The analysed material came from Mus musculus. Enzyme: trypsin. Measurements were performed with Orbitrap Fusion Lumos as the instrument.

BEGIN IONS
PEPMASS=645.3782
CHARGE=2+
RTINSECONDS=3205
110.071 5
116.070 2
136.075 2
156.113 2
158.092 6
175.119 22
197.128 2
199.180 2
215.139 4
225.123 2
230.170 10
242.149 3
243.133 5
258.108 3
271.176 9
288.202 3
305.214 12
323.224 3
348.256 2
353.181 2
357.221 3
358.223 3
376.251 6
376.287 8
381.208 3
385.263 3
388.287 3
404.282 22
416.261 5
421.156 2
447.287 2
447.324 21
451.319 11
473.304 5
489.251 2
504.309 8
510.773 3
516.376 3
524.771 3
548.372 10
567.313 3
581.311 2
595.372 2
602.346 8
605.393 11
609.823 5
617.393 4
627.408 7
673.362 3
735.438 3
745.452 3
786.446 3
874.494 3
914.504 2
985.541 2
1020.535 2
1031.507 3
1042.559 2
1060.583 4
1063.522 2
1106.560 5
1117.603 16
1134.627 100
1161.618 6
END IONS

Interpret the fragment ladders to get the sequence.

With a charge of 2+, the precursor at m/z 645.3782 amounts to 1288.742 Da as a neutral molecule.

y ions: C-terminus first, starting mass water plus a proton (19.018):
y1 175.119: +156.101 = R
y2 288.202: +113.083 = L/I
y3 416.261: +128.059 = Q
y5 673.362: +257.101 = tentatively A + W, or C(+57.02) + P, or E + Q, order unknown
y6 786.446: +113.084 = L/I
y7 914.504: +128.058 = Q
MH+ - last y ion: 375.25 = A with the terminal +304.21

b fragments, read from the N-terminus, starting with one proton (1.007):
b1 376.251: +375.244 = A with the terminal +304.21
b2 504.309: +128.058 = Q
b3 617.393: +113.084 = L/I
b4 745.452: +128.059 = Q
b5 874.494: +129.042 = E
Difference between MH+ less water and the last b ion: 397.24 = an unread stretch

We match the spectrum to [+304.2071]-AQLQEQLR, calculated mass 1288.742 Da. Note that the steps do not separate L from I.

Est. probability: 99%
What each peak is: y1 at 175.119; tag ion at 305.214; y2-17 at 271.176; b2 at 504.309; y1-17 at 158.092; b1 at 376.251; y3 at 416.261; b3 at 617.393; y2 at 288.202; b5 at 874.494; y5 at 673.362; b4 at 745.452; y6 at 786.446; y7 at 914.504; a1 at 348.256